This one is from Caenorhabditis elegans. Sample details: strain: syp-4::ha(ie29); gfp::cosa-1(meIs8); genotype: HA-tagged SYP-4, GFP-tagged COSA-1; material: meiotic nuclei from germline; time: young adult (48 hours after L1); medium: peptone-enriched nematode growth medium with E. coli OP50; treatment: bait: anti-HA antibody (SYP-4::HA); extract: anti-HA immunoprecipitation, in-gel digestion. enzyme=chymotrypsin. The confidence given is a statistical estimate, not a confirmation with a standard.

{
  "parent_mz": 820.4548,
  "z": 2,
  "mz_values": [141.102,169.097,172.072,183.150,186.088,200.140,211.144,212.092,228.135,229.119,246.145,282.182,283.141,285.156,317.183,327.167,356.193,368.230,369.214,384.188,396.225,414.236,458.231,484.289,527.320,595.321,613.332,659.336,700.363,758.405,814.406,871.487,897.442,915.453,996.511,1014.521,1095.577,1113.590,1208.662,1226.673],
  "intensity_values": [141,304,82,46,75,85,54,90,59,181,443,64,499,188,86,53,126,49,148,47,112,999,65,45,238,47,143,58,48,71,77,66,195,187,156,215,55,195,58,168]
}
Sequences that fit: {"GNLAKESNTVVLPANL": "secure"}
Mods: none | Bond coverage: 13 of 15 | From protein: Stomatin-like protein stl-1 (stl-1, H2FLJ1) | Organism: Caenorhabditis elegans | Residues whose order the peaks leave open: G1-N2, N15-L16
Ion assignments: 141.102 [int. PA-CO], 169.097 [int. PA], 172.072 [b2], 183.150 [int. LP-CO], 186.088 [int. AN], 200.140 [int. AK], 211.144 [int. LP], 228.135 [y2-H2O], 229.119 [y2-NH3], 246.145 [y2], 282.182 [int. LPA], 283.141 [int. PAN], 285.156 [b3], 317.183 [y3], 356.193 [b4], 396.225 [y4-H2O], 414.236 [y4], 458.231 [b9++], 484.289 [b5], 527.320 [y5], 595.321 [b6-H2O], 613.332 [b6], 700.363 [b7], 814.406 [b8], 897.442 [b9-H2O], 915.453 [b9], 996.511 [b10-H2O], 1014.521 [b10], 1095.577 [b11-H2O], 1113.590 [b11], 1208.662 [b12-H2O], 1226.673 [b12]